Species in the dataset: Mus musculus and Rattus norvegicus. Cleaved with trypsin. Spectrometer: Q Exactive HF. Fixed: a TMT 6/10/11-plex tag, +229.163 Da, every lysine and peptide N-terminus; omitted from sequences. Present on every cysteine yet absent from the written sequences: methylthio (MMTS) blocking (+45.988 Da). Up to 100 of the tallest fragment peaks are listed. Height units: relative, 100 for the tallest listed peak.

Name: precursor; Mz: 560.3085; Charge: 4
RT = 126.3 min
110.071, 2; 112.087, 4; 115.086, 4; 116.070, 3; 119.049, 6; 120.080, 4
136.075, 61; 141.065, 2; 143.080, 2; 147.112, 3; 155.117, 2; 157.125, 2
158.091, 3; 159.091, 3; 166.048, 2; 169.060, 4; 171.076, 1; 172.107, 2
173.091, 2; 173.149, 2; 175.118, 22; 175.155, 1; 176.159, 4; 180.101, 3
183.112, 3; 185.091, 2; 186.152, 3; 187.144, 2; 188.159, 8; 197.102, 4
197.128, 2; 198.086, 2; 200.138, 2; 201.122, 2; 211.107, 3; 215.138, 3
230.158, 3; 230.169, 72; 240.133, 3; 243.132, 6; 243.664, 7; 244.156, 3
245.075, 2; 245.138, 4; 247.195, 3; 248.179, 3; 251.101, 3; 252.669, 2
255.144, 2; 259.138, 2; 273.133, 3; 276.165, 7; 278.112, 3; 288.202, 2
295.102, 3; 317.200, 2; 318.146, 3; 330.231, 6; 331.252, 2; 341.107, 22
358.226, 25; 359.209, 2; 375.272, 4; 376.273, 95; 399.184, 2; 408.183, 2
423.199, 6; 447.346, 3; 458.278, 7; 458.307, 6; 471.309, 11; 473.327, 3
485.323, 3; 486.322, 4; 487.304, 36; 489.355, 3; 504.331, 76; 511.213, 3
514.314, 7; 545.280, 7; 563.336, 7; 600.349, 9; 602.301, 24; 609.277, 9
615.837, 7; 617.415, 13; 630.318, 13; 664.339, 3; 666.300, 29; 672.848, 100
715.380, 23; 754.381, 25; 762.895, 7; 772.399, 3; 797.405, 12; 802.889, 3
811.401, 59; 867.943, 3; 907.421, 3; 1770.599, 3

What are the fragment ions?
672.848 b10++; 376.273 y1; 504.331 y2; 230.169 whole tag; 136.075 immonium Y; 811.401 b12++; 487.304 y2-NH3; 754.381 b11++; 358.226 b1; 715.380 b4; 617.415 y3; 471.309 b2; 600.349 b3; 330.231 a1; 243.132 int. LE; 112.087 immonium R-NH3; 486.322 y2-H2O; 867.943 b13++; 215.138 int. TL; 802.889 b12-NH3++; 183.112 int. LS-H2O; 278.112 int. YN; 244.156 y2-NH3++; 664.339 b10-NH3++; 772.399 b5; 201.122 int. LS; 197.128 int. TL-H2O; 187.144 int. TL-CO; 245.075 int. ED; 252.669 y2++

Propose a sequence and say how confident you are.
  QLEDGRTLSDYNIQK - 0.99

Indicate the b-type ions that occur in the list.
b1, b2, b3, b4, b5, b10, b11, b12 and b13.

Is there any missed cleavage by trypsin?
Yes; the enzyme missed 1, after R6.

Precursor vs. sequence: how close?
The error is -0.4 ppm, given a calculated m/z of 560.3087.